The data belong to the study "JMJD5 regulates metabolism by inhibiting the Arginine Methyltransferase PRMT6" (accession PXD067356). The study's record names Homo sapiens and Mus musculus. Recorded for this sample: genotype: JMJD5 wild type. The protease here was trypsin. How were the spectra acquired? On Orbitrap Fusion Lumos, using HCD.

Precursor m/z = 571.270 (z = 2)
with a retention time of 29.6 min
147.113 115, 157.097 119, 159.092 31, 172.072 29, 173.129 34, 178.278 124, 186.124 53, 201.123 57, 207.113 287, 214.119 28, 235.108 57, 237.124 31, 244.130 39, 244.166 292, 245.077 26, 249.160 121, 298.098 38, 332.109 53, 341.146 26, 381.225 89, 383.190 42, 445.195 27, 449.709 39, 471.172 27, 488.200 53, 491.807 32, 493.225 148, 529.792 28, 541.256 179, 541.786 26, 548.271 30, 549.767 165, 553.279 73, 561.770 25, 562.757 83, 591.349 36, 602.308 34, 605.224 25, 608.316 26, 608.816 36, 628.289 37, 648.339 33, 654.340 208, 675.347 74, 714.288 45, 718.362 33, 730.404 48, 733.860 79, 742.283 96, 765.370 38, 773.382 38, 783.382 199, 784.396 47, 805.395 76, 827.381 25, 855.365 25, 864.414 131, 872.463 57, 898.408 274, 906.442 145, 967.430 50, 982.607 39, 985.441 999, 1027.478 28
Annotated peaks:
y1 147.113
y2 244.166
y3 381.225
y4 541.256
y5 654.340
y6 783.382
y7 898.408
y7^2 449.709
y8 985.441
y8^2 493.225
b1 157.097
b2 244.130
b4 488.200
y6-H2O 765.370
y6-H2O^2 383.190
y8-H2O 967.430
b3-H2O 341.146
p-NH3^2 562.757
internal-DE 245.077
internal-C[+57.0215]H 298.098
internal-SDE 332.109
internal-SDEL 445.195
Leading candidate: [+43.0058]-ISDELC[+57.0215]HPK
Match probability: 75%
Not ruled out: something unlisted, probability 25%